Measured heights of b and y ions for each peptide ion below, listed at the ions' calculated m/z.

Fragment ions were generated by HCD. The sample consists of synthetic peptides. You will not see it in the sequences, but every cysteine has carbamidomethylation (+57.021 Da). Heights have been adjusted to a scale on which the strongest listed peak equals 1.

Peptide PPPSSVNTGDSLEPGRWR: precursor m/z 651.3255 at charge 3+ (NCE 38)
175.119; 0.140 y1
195.113; 0.090 b2
336.190; 0.350 y5(2+)
361.198; 0.070 y2
400.712; 0.030 y6(2+)
457.254; 0.020 y7(2+)
500.770; 0.560 y8(2+)
558.283; 0.030 y9(2+)
586.794; 0.070 y10(2+)
637.318; 0.140 y11(2+)
671.374; 0.320 y5
694.339; 0.240 y12(2+)
743.873; 0.130 y13(2+)
787.390; 0.290 y14(2+)
800.416; 0.040 y6
830.906; 0.510 y15(2+)
879.432; 1.000 y16(2+)
913.500; 0.020 y7
927.958; 0.130 y17(2+)
952.437; 0.010 b10
1000.532; 0.130 y8
1172.581; 0.020 y10

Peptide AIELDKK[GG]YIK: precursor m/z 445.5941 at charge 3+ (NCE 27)
147.113; 0.110 y1
185.128; 0.140 b2
260.197; 0.040 y2
314.171; 0.010 b3
397.250; 0.040 y5(2+)
423.260; 0.030 y3
454.764; 0.080 y6(2+)
511.306; 0.220 y7(2+)
575.827; 1.000 y8(2+)
632.369; 0.180 y9(2+)
665.398; 0.040 y4
793.493; 0.030 y5
908.520; 0.070 y6
1021.604; 0.020 y7

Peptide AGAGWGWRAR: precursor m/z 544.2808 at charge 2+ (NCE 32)
129.066; 0.515 b2
175.119; 1.000 y1
200.103; 0.206 b3
246.156; 0.309 y2
257.124; 0.250 b4
323.183; 0.088 y5(2+)
402.257; 0.074 y3
443.204; 0.177 b5
444.733; 0.368 y7(2+)
480.252; 0.338 y8(2+)
508.762; 0.368 y9(2+)
588.336; 0.059 y4
645.358; 0.309 y5
831.437; 0.088 y6
842.406; 0.250 b8
888.459; 0.103 y7
913.443; 0.323 b9